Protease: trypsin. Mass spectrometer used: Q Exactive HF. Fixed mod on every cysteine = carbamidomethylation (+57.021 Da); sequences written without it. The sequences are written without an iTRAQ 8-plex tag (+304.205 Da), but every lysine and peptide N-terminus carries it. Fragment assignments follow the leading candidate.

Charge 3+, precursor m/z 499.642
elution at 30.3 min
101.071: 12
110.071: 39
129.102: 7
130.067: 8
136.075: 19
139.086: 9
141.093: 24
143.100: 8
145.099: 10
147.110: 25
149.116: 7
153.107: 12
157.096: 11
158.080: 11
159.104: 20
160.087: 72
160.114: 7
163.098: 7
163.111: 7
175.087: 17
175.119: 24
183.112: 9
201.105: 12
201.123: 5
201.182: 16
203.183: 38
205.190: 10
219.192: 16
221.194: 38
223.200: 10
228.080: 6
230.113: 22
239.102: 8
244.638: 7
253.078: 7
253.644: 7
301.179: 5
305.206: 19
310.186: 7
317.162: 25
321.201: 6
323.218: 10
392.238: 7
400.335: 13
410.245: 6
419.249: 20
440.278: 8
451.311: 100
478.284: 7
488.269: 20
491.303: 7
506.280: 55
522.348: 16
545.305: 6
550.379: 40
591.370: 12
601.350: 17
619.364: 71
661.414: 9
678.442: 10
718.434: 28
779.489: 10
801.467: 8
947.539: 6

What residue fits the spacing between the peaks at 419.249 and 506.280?
Delta = 87.031; match: serine (S) (residue mass 87.032).

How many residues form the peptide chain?
8 residues long.

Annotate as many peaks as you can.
[(451.311, "y1"), (550.379, "y2"), (678.442, "y3"), (779.489, "y4"), (419.249, "b1"), (506.280, "b2"), (619.364, "b3"), (718.434, "b4"), (947.539, "b6"), (661.414, "y3-NH3"), (488.269, "b2-H2O"), (601.350, "b3-H2O"), (801.467, "b5-H2O"), (478.284, "a2"), (591.370, "a3"), (101.071, "imm Q")]

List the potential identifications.
NSLVTQVK
Posterior probability: 99%
Other contenders: none found